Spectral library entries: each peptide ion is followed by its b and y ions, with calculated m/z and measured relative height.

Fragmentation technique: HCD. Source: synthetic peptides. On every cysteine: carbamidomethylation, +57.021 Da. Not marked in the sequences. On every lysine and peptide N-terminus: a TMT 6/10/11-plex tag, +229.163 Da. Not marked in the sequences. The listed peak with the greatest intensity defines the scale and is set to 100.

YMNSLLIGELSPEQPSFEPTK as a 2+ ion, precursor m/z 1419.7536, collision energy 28
> 574.376 : 100 "y3"
> 638.317 : 11 "b3"
> 838.433 : 33 "b5"
> 951.517 : 56 "b6"
> 1034.572 : 78 "y7"
> 1064.601 : 78 "b7"
> 1250.665 : 33 "b9"
> 1363.749 : 33 "b10"
> 1388.726 : 56 "y10"
> 1450.781 : 56 "b11"
> 1475.758 : 22 "y11"
> 1774.906 : 22 "y14"

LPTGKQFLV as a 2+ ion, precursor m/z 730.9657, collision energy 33
> 231.170 : 3 "y2"
> 343.254 : 100 "b1"
> 440.307 : 2 "b2"
> 478.321 : 5 "b5++"
> 541.355 : 3 "b3"
> 542.350 : 15 "b6++"
> 559.842 : 23 "y8++"
> 615.884 : 33 "b7++"
> 672.426 : 48 "b8++"
> 863.555 : 1 "y5"
> 920.577 : 4 "y6"
> 1021.624 : 3 "y7"
> 1118.677 : 69 "y8"

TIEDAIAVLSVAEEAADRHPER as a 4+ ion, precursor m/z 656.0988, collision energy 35
> 175.119 : 14 "y1"
> 331.218 : 2 "b1"
> 347.691 : 12 "y5++"
> 401.214 : 7 "y3"
> 444.302 : 5 "b2"
> 476.241 : 4 "y8++"
> 538.273 : 8 "y4"
> 540.763 : 6 "y9++"
> 573.345 : 4 "b3"
> 605.284 : 6 "y10++"
> 640.803 : 29 "y11++"
> 688.371 : 41 "b4"
> 690.337 : 22 "y12++"
> 694.374 : 10 "y5"
> 733.853 : 76 "y13++"
> 759.409 : 100 "b5"
> 790.395 : 64 "y14++"
> 839.929 : 34 "y15++"
> 872.493 : 25 "b6"
> 875.448 : 41 "y16++"
> 931.990 : 4 "y17++"
> 943.530 : 40 "b7"
> 1042.598 : 11 "b8"
> 1155.682 : 2 "b9"

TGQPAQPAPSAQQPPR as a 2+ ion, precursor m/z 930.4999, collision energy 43
> 175.119 : 15 "y1"
> 272.172 : 6 "y2"
> 331.218 : 24 "b1"
> 369.224 : 41 "y3"
> 388.239 : 46 "b2"
> 440.735 : 2 "y8++"
> 497.283 : 8 "y4"
> 516.298 : 100 "b3"
> 613.351 : 7 "b4"
> 625.342 : 5 "y5"
> 684.388 : 26 "b5"
> 696.379 : 6 "y6"
> 783.411 : 3 "y7"
> 812.446 : 32 "b6"
> 880.464 : 18 "y8"
> 909.499 : 2 "b7"
> 951.501 : 6 "y9"
> 980.536 : 8 "b8"
> 1048.553 : 47 "y10"
> 1176.612 : 5 "y11"
> 1235.658 : 1 "b11"
> 1247.649 : 5 "y12"
> 1344.702 : 24 "y13"
> 1363.717 : 1 "b12"
> 1529.782 : 3 "y15"

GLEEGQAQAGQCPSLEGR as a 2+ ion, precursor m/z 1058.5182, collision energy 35
> 175.119 : 19 "y1"
> 232.140 : 56 "y2"
> 287.192 : 37 "b1"
> 361.183 : 12 "y3"
> 400.276 : 36 "b2"
> 474.267 : 8 "y4"
> 529.318 : 56 "b3"
> 561.299 : 5 "y5"
> 658.361 : 100 "b4"
> 715.382 : 25 "b5"
> 729.841 : 3 "y14++"
> 818.383 : 23 "y7"
> 843.441 : 61 "b6"
> 914.478 : 45 "b7"
> 946.441 : 7 "y8"
> 1003.463 : 35 "y9"
> 1042.537 : 58 "b8"
> 1074.500 : 42 "y10"
> 1113.574 : 31 "b9"
> 1170.595 : 18 "b10"
> 1202.558 : 26 "y11"
> 1273.595 : 36 "y12"
> 1298.654 : 28 "b11"
> 1401.654 : 10 "y13"
> 1458.675 : 70 "y14"
> 1587.718 : 27 "y15"
> 1642.769 : 3 "b14"
> 1716.761 : 19 "y16"
> 1755.853 : 2 "b15"
> 1829.845 : 6 "y17"
> 1884.896 : 4 "b16"
> 1941.917 : 11 "b17"

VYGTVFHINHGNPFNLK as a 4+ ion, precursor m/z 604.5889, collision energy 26
> 245.184 : 1 "y2++"
> 302.205 : 2 "y3++"
> 376.276 : 40 "y1"
> 424.266 : 34 "y5++"
> 466.589 : 1 "b10+++"
> 481.287 : 2 "y6++"
> 485.596 : 5 "b11+++"
> 489.360 : 34 "y2"
> 507.283 : 1 "y11+++"
> 517.287 : 5 "b7++"
> 523.611 : 87 "b12+++"
> 555.961 : 35 "b13+++"
> 573.829 : 2 "b8++"
> 589.328 : 3 "y13+++"
> 603.403 : 85 "y3"
> 630.851 : 3 "b9++"
> 635.349 : 2 "y9++"
> 642.999 : 27 "b15+++"
> 650.371 : 4 "b4"
> 680.693 : 7 "b16+++"
> 691.891 : 5 "y10++"
> 699.380 : 7 "b10++"
> 727.891 : 8 "b11++"
> 749.440 : 9 "b5"
> 750.471 : 10 "y4"
> 760.420 : 7 "y11++"
> 784.912 : 100 "b12++"
> 833.954 : 3 "y12++"
> 847.524 : 10 "y5"
> 896.508 : 5 "b6"
> 906.973 : 7 "b14++"
> 963.994 : 5 "b15++"
> 1146.651 : 1 "b8"

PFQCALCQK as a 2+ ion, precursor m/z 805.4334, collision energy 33
> 376.276 : 100 "y1"
> 474.291 : 39 "b2"
> 504.334 : 33 "y2"
> 602.350 : 46 "b3"
> 664.365 : 58 "y3"
> 762.381 : 47 "b4"
> 777.449 : 35 "y4"
> 833.418 : 40 "b5"
> 848.486 : 35 "y5"
> 946.502 : 35 "b6"
> 1008.517 : 40 "y6"
> 1106.532 : 18 "b7"
> 1136.575 : 22 "y7"
> 1283.644 : 15 "y8"

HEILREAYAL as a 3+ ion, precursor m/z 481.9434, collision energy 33
> 132.102 : 32 "y1"
> 203.139 : 11 "y2"
> 248.639 : 1 "b2++"
> 367.229 : 5 "b1"
> 439.774 : 3 "b5++"
> 496.272 : 7 "b2"
> 504.295 : 9 "b6++"
> 539.814 : 55 "b7++"
> 609.356 : 2 "b3"
> 621.346 : 100 "b8++"
> 656.864 : 51 "b9++"
> 835.467 : 2 "y7"
> 1078.621 : 2 "b7"

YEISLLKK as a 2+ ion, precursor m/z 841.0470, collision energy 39
> 376.276 : 45 "y1"
> 393.234 : 44 "b1"
> 480.355 : 7 "y4++"
> 522.276 : 100 "b2"
> 523.871 : 9 "y5++"
> 580.413 : 11 "y6++"
> 635.360 : 33 "b3"
> 644.934 : 7 "y7++"
> 653.413 : 11 "b7++"
> 722.392 : 36 "b4"
> 733.534 : 40 "y2"
> 835.476 : 30 "b5"
> 846.618 : 29 "y3"
> 948.560 : 24 "b6"
> 959.702 : 14 "y4"
> 1046.734 : 37 "y5"
> 1159.818 : 17 "y6"
> 1288.860 : 14 "y7"
> 1305.818 : 8 "b7"

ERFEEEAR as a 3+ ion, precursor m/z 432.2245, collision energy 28
> 175.119 : 19 "y1"
> 246.156 : 63 "y2"
> 258.161 : 13 "b2++"
> 331.695 : 2 "b3++"
> 359.213 : 4 "b1"
> 375.199 : 11 "y3"
> 390.680 : 2 "y6++"
> 396.216 : 15 "b4++"
> 460.737 : 18 "b5++"
> 468.730 : 5 "y7++"
> 504.241 : 18 "y4"
> 525.259 : 100 "b6++"
> 560.777 : 24 "b7++"
> 633.284 : 6 "y5"
> 780.352 : 4 "y6"

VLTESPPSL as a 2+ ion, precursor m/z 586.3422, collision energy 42
> 132.102 : 8 "y1"
> 219.134 : 14 "y2"
> 316.187 : 53 "y3"
> 329.239 : 67 "b1"
> 413.239 : 56 "y4"
> 442.323 : 59 "b2"
> 543.370 : 52 "b3"
> 672.413 : 100 "b4"
> 759.445 : 70 "b5"